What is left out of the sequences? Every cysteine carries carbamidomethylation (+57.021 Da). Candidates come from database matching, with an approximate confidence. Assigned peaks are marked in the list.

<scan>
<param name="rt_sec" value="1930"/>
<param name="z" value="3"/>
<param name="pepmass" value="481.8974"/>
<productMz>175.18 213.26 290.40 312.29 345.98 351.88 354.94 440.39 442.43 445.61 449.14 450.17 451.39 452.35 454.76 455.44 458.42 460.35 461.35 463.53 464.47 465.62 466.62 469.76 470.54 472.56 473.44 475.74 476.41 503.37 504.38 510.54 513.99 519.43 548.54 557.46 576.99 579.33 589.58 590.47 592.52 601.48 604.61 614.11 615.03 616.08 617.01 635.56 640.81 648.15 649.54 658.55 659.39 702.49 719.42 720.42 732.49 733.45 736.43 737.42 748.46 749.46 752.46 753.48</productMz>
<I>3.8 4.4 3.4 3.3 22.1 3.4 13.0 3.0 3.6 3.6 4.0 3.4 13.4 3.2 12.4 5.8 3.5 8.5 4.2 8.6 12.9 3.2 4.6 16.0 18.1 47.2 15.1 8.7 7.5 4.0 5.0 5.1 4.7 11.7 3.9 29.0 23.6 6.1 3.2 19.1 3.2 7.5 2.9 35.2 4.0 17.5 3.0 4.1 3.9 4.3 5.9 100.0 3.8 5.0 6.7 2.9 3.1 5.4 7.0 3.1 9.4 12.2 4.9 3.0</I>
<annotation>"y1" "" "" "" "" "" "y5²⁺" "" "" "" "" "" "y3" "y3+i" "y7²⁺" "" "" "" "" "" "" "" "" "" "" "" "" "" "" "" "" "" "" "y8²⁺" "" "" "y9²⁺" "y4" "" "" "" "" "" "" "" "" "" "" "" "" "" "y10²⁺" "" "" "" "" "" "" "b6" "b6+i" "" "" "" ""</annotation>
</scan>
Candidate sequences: {"KYDEAEEKFER": 0.99}
Formula: C63H94N16O23 | Theoretical neutral mass: 1442.6678 Da | Precursor mass error: +1.8 ppm | Matched intensity: 31% | Bonds covered: 8 of 10 | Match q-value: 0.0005

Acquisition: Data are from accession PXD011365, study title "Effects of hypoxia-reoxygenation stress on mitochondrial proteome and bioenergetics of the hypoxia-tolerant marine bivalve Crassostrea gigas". Sample: Magallana gigas. The study asks how hypoxia-reoxygenation stress changes mitochondrial function and the mitochondrial proteome and phosphoproteome of the hypoxia-tolerant Pacific oyster. Gill mitochondria from oysters exposed to normoxia (control), 24 h hypoxia, or hypoxia followed by 1 h reoxygenation were analysed. Total mitochondrial proteome (n=3 per condition) and phosphoprotein-enriched fractions (n=5 per condition) were measured. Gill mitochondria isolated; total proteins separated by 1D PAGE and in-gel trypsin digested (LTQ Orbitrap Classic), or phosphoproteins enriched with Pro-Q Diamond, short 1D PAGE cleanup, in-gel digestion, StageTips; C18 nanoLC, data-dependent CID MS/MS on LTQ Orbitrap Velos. Experimental condition: material: gill mitochondria; extract: phosphoprotein-enriched mitochondrial proteins. Proteolytic enzyme: trypsin. Acquired with CID fragmentation. Fragment tolerance: 0.5 m/z.